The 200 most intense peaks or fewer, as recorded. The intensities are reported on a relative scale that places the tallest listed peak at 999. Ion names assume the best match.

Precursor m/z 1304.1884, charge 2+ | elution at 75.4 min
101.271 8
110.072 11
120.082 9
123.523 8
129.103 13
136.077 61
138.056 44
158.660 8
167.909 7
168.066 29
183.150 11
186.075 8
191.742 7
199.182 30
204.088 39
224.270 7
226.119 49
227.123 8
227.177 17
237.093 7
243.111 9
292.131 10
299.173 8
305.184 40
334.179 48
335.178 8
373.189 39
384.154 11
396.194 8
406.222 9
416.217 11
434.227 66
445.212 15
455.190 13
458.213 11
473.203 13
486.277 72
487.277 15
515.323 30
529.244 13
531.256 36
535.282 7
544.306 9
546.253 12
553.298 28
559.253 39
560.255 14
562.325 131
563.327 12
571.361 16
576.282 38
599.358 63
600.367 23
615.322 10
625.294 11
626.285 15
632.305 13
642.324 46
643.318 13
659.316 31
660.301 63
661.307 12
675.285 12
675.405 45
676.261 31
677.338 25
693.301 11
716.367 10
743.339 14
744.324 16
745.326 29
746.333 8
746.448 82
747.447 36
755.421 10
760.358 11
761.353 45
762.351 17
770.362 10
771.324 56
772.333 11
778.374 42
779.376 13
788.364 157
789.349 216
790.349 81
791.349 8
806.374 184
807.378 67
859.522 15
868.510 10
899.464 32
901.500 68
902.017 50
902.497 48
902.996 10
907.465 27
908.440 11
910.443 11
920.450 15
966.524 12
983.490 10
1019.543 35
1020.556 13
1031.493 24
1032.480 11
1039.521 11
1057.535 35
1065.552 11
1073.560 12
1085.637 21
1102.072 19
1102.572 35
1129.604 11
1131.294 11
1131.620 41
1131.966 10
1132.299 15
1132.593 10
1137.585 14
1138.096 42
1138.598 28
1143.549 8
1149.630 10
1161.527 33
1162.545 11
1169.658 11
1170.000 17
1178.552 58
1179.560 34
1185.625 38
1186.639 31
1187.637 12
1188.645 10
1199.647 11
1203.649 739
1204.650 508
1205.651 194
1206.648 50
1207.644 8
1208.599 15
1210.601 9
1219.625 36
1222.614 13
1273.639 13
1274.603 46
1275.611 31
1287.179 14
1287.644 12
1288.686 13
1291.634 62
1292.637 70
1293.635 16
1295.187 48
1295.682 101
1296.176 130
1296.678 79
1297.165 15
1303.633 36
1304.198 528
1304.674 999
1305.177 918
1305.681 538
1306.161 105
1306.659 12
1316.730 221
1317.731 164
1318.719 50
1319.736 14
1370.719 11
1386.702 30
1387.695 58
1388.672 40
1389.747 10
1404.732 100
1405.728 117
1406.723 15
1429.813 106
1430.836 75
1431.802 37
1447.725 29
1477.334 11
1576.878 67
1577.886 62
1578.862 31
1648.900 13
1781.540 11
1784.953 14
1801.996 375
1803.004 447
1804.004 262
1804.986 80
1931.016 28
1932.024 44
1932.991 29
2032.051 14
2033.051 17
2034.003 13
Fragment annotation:
ion	m/z
y3	305.184
y4	434.227
y5	562.325
y6	675.405
y7	746.448
y8	859.522
y9	1019.543
y11	1203.649
y12	1316.730
y13	1429.813
y14	1576.878
y16	1801.996
y16^2	901.500
y17	1931.016
y18	2032.051
y19^2	1073.560
y20^2	1102.072
y21^2	1137.585
b3	334.179
b6	576.282
b7	677.338
b8	806.374
b10	1031.493
b11	1178.552
b12	1291.634
b13	1404.732
b18	1932.991
y1-H2O	129.103
y4-H2O	416.217
y5-H2O	544.306
y11-H2O	1185.625
y16-NH3	1784.953
y22-NH3^2	1210.601
b6-NH3	559.253
b7-H2O	659.316
b7-NH3	660.301
b8-H2O	788.364
b8-NH3	789.349
b11-NH3	1161.527
b12-H2O	1273.639
b12-NH3	1274.603
b13-H2O	1386.702
b13-NH3	1387.695
b23-NH3^2	1222.614
a8	778.374
p-H2O^2	1295.187
p-NH3^2	1295.682
int(II-CO)	199.182
int(PQ)	226.119
int(II)	227.177
int(AGN)	243.111
int(GYA)	292.131
int(PQF)	373.189
int(PSC(+57.02)IA)	529.244
int(PQFII)	599.358
imm(F)	120.082
imm(Y)	136.077
int(PQ) isotope	227.123
b6-NH3 isotope	560.255
y5 isotope	563.327
int(PQFII) isotope	600.367
b7-NH3 isotope	661.307
y7 isotope	747.447
a8 isotope	779.376
b8-NH3 isotope	790.349
b8-NH3 2nd isotope	791.349
b8 isotope	807.378
y20^2 isotope	1102.572
b11 isotope	1179.560
y11-H2O isotope	1186.639
y11-H2O 2nd isotope	1187.637
y11-H2O 3rd isotope	1188.645
y11 isotope	1204.650
y11 2nd isotope	1205.651
y11 3rd isotope	1206.648
b12-NH3 isotope	1275.611
b12 isotope	1292.637
b12 2nd isotope	1293.635
p-NH3^2 isotope	1296.176
p-NH3^2 2nd isotope	1296.678
y12 isotope	1317.731
b13 isotope	1405.728
b13 2nd isotope	1406.723
y14 isotope	1577.886
y16 isotope	1803.004
y16 2nd isotope	1804.004
y17 isotope	1932.024
y18 isotope	2033.051
Call: LGYAGNTEPQFIIPSC(+57.02)IAIKESAK (confident)
Mods: carbamidomethylation on C16; Formula: C117H187N29O36S; Precursor mass error: +8.0 ppm; Bond coverage: 17 of 23; Protein: Actin-related protein 3 (ACTR3, P61158); Protein positions: 19-42; Species: Homo sapiens; Residues the ladder does not order: L1-Y3, P9-Q10, P14-S15, S22-K24

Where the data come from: Sample source (organism): Homo sapiens. Sample details: extract: whole proteome; method: triplex SILAC (light/medium/heavy), basic reversed-phase fractionation, Q Exactive; silac mix: light DMSO, medium lenalidomide 1 uM, heavy lenalidomide 10 uM; fraction: 19. Proteolysis was carried out with trypsin. Fragmentation = HCD.